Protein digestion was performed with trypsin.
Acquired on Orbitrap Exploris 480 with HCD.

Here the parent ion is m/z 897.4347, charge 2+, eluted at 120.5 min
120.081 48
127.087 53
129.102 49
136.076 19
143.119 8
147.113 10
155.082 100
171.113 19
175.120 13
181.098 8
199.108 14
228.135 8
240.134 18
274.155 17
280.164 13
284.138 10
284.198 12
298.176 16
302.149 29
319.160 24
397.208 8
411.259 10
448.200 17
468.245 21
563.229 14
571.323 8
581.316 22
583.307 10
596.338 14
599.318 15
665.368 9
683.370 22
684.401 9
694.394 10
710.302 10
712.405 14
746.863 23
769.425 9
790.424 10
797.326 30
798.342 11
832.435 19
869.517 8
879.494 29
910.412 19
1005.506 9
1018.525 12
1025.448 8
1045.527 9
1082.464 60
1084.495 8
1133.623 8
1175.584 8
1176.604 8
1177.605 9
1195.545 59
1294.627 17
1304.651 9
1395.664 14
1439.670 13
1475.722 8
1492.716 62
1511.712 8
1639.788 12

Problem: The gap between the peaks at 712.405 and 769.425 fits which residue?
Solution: For a gap of 57.020, the match is glycine (G), with residue mass 57.021.

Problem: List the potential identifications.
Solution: GPFPTVLGDISFDEKGD
Reliability: very strong

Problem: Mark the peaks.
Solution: 155.08 b2, 1492.72 y14, 1082.46 y10, 1195.55 y11, 127.09 a2, 120.08 Imm-F, 797.33 y7, 302.15 b3, 319.16 y3, 746.86 y14 2+, 581.32 b6-H2O, 171.11 internal LG, 910.41 y8, 448.20 y4, 1294.63 y12, 274.16 a3, 298.18 internal PTV, 599.32 b6, 1395.66 y13, 712.41 b7, 199.11 internal PT, 563.23 y5, 280.16 internal PTV-H2O, 1639.79 y15, 710.30 y6, 284.14 b3-H2O, 583.31 internal PTVLGD, 411.26 internal PTVL, 694.39 b7-H2O, 769.43 b8, 571.32 a6, 1025.45 y9, 143.12 internal LG-CO, 181.10 internal PT-H2O, 1475.72 b14